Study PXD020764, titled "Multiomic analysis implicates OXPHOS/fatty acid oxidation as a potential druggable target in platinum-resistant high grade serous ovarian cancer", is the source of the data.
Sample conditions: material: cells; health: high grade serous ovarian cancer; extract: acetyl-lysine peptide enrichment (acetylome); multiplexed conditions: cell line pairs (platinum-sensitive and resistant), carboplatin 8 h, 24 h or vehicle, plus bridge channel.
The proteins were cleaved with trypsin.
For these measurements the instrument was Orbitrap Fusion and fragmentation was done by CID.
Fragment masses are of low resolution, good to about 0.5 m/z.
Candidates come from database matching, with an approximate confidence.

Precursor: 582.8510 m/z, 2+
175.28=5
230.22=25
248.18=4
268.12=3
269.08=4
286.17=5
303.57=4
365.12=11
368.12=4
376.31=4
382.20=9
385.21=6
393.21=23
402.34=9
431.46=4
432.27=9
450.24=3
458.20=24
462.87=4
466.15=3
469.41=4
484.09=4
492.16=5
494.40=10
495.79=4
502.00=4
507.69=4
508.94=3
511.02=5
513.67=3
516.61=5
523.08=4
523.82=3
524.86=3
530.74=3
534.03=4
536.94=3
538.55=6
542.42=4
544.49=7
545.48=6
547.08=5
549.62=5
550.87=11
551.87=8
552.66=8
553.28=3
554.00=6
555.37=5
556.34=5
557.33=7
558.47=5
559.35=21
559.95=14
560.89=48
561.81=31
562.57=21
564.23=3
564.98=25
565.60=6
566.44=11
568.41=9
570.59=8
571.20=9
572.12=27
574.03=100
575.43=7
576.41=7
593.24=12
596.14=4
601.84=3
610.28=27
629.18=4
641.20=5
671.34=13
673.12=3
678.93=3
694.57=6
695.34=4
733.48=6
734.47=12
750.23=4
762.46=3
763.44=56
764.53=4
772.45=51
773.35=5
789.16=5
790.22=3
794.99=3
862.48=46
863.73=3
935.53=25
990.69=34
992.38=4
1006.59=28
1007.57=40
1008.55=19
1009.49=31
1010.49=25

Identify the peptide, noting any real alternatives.
(+229.16)-YTVK(+42.01)VQR
Certainty: firm, 99%

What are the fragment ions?
y2-NH3 286.17
a1 365.12
b4++ 382.20
y3-NH3 385.21
b1 393.21
y3 402.34
b2 494.40
parent-H2O++ 574.03
b3 593.24
y5 671.34
b4 763.44
b4 isotope 764.53
y6 772.45
y6 isotope 773.35
b5 862.48
b6 990.69